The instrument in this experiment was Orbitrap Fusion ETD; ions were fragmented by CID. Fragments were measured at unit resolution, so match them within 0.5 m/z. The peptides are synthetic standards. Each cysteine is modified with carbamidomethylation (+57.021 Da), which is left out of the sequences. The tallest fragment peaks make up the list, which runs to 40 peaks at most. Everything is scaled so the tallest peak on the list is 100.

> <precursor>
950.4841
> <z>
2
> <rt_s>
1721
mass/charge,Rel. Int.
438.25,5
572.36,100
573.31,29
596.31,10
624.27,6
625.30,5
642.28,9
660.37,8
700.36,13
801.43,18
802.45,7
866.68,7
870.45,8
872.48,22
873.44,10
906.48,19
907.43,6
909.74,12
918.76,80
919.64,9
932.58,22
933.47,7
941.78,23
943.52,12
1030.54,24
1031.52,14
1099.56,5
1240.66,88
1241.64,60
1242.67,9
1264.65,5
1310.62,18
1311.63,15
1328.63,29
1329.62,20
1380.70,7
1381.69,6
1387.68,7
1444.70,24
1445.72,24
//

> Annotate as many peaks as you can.
438.25 -> b5-H2O | 572.36 -> y6 | 573.31 -> y6 iso1 | 642.28 -> b7-H2O | 660.37 -> b7 | 700.36 -> y7 | 801.43 -> y8 | 802.45 -> y8 iso1 | 866.68 -> y18++ | 870.45 -> b9 | 872.48 -> y9 | 873.44 -> y9 iso1 | 941.78 -> precursor-H2O++ | 943.52 -> y10 | 1030.54 -> y11 | 1031.52 -> y11 iso1 | 1099.56 -> b12 | 1240.66 -> y13 | 1241.64 -> y13 iso1 | 1310.62 -> b14-H2O | 1328.63 -> b14 | 1329.62 -> b14 iso1 | 1387.68 -> y14 | 1444.70 -> y15 | 1445.72 -> y15 iso1

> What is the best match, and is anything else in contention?
PATSVGM(ox)PLSAATQPGSVGR
How sure: 99%